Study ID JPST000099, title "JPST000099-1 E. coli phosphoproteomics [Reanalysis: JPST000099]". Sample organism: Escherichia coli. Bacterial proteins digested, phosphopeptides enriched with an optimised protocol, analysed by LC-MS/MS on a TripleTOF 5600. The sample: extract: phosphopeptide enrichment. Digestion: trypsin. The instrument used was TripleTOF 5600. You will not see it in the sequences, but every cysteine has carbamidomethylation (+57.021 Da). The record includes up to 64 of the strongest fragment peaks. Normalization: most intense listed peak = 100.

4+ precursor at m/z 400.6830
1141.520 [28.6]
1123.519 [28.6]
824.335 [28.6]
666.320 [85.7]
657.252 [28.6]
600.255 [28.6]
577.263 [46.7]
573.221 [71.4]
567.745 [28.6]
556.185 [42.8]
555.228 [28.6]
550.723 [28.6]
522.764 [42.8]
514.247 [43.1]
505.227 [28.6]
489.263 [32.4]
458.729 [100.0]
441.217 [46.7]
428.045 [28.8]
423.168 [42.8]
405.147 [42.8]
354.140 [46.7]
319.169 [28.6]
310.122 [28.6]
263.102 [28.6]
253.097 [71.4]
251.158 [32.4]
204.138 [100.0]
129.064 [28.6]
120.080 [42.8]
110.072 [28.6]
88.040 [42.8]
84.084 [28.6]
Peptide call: DHTSDQLHAEFDGK [99%]
Formula: C67H98N20O26
Calculated mass: 1598.6961 Da
Error: +4.2 ppm
Intensity explained: 56%
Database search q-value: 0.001
Order not fixed by the main ion series: D1-H2, S4-D5, L7-H8, A9-E10, G13-K14
Annotation: {"204.138": "y2 +GK", "319.169": "y3 +D", "666.320": "y6 +AEF", "458.729": "y8++ +LH", "522.764": "y9++ +Q", "253.097": "b2 +DH", "354.140": "b3 +T", "567.745": "b10++", "577.263": "y5-H2O", "514.247": "y9-NH3++", "1141.520": "y10-H2O", "423.168": "b4-H2O", "88.040": "a1", "110.072": "H immonium", "120.080": "F immonium"}